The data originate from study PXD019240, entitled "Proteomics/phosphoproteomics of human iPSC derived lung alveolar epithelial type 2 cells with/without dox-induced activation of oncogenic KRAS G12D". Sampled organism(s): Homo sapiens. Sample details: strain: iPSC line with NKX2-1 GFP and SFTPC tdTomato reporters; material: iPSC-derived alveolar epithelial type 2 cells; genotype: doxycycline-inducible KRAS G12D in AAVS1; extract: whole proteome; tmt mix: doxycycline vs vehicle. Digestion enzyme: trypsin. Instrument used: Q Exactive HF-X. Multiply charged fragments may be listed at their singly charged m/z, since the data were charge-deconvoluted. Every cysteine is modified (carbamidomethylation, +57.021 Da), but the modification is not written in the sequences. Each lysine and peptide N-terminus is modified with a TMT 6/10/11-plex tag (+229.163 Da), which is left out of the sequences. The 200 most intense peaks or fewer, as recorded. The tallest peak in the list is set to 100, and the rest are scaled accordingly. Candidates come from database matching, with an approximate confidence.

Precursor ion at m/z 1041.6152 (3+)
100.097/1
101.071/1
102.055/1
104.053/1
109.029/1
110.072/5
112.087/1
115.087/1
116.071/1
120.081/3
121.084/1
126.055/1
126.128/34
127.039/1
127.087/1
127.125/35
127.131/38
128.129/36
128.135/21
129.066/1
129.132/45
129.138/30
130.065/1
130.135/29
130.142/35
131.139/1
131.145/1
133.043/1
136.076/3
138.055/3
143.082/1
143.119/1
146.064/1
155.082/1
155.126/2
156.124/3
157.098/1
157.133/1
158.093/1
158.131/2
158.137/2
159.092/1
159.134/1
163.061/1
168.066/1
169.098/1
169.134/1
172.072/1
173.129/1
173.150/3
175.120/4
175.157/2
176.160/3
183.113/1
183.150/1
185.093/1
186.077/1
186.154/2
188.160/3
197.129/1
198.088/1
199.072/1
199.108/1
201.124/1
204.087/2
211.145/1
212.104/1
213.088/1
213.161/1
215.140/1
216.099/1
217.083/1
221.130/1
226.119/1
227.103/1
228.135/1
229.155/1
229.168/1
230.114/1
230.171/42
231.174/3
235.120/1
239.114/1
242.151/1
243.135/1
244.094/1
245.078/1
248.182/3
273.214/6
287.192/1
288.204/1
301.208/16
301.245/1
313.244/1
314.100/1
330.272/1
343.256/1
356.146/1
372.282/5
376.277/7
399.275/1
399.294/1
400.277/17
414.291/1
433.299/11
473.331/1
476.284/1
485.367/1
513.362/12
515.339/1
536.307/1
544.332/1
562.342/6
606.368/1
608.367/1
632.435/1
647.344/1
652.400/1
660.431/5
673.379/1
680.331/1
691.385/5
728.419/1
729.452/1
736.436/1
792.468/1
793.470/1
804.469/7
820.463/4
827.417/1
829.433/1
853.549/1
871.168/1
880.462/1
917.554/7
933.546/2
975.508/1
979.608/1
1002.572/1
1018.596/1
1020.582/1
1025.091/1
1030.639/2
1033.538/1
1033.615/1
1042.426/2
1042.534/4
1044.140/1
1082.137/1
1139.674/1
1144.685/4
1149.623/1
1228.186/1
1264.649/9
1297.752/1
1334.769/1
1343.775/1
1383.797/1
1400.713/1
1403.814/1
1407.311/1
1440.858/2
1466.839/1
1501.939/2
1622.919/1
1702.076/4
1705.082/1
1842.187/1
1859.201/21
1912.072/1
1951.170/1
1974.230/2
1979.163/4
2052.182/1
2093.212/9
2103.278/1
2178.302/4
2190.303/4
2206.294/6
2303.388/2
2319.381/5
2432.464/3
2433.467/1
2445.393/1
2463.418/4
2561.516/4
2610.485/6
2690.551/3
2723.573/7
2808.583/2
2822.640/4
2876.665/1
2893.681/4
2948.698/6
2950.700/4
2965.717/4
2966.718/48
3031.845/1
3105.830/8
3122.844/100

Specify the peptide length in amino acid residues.
Length: 19 residues.

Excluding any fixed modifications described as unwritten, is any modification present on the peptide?
Nope.

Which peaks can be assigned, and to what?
{"102.055": "Imm-E", "120.081": "Imm-F", "121.084": "Imm-F 13C", "126.128": "tag reporter", "127.125": "tag reporter", "127.131": "tag reporter", "128.129": "tag reporter", "128.135": "tag reporter", "129.132": "tag reporter", "129.138": "tag reporter", "130.135": "tag reporter", "130.142": "tag reporter", "131.139": "tag reporter", "131.145": "tag reporter", "133.043": "Imm-C(cam)", "173.129": "int. LS-CO", "183.113": "int. LS-H2O", "199.072": "int. SE-H2O", "201.124": "int. LS", "213.161": "int. VL", "215.140": "int. LE-CO", "217.083": "int. SE", "228.135": "int. NI", "230.171": "tag ion", "231.174": "tag ion 13C", "243.135": "int. LE", "245.078": "int. ED", "273.214": "a1", "301.208": "b1", "372.282": "a2", "376.277": "y1", "400.277": "b2", "433.299": "y2", "485.367": "a3", "513.362": "b3", "544.332": "y3-H2O", "562.342": "y3", "632.435": "a4", "660.431": "b4", "673.379": "y4-H2O", "691.385": "y4", "792.468": "a5", "793.470": "a5 13C", "804.469": "y5", "820.463": "b5", "917.554": "y6", "933.546": "b6", "1002.572": "b7-H2O", "1020.582": "b7", "1030.639": "y7", "1144.685": "y8", "1149.623": "b8", "1264.649": "b9", "1501.939": "y9", "1842.187": "y10-NH3", "1859.201": "y10", "1951.170": "a11", "1974.230": "y11", "1979.163": "b11", "2093.212": "b12", "2103.278": "y12", "2178.302": "a13", "2190.303": "y13", "2206.294": "b13", "2303.388": "y14", "2319.381": "b14", "2432.464": "b15", "2433.467": "b15 13C", "2445.393": "y15-H2O", "2463.418": "y15", "2561.516": "b16", "2610.485": "y16", "2690.551": "b17", "2723.573": "y17", "2822.640": "y18", "3122.844": "prec"}

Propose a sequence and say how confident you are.
  AVLFCLSEDKKNIILEEGK, very strong

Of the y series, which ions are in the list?
y1, y2, y3, y4, y5, y6, y7, y8, y9, y10, y11, y12, y13, y14, y15, y16, y17 and y18.

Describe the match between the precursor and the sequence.
That is an error of +0.2 ppm, since the calculated m/z is 1041.6150.

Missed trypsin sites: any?
missed=2; after K10 and K11.

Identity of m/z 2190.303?
The ion observed at m/z 2190.303 is y13. It represents the last 13 residues (SEDKKNIILEEGK), charge 1+.